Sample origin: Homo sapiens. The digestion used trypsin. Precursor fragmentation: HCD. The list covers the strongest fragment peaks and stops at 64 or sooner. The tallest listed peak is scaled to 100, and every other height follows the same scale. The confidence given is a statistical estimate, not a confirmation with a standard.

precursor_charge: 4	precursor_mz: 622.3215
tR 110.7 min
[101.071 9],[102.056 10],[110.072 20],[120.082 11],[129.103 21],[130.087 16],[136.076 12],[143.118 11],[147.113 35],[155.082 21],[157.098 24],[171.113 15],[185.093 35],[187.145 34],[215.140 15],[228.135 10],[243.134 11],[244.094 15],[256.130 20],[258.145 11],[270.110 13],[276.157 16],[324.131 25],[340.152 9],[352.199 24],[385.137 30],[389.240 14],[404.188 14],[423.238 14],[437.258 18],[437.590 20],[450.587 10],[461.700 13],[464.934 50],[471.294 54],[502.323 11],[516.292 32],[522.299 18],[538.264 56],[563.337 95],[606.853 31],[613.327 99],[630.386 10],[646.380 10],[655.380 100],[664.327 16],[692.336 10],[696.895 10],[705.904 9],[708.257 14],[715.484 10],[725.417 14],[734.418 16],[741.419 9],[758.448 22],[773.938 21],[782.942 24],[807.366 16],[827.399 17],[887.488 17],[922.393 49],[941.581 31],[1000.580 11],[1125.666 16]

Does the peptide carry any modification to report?
No, none.

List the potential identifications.
TLHADPGDDPGTPSPSPEVIRSLK - near certain

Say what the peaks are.
102.056 imm. E, 110.072 imm. H, 129.103 y1-H2O+, 130.087 y1-NH3+, 147.113 y1+, 155.082 int. PG, 157.098 int. PS-CO, 185.093 int. PS, 187.145 a2+, 215.140 b2+, 256.130 int. PGT, 270.110 int. DPG, 324.131 int. HAD, 352.199 b3+, 385.137 int. DPGD, 404.188 b8++, 423.238 b4+, 437.258 y12+++, 437.590 y12+++ iso1, 461.700 b9++, 471.294 y8++, 522.299 y15+++, 538.264 b5+, 563.337 y10++, 606.853 y11++, 646.380 y12-H2O++, 655.380 y12++, 692.336 b7+, 696.895 y13-H2O++, 705.904 y13++, 715.484 y6+, 734.418 y14++, 773.938 y15-H2O++, 782.942 y15++, 807.366 b8+, 922.393 b9+, 941.581 y8+, 1125.666 y10+

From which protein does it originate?
GEM-interacting protein (GMIP, Q9P107), residues 649 to 672.

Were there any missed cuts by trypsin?
1 altogether: after R21.

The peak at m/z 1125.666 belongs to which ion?
For m/z 1125.666, the assignment is y10+: the last 10 residues (PSPEVIRSLK), charge 1+.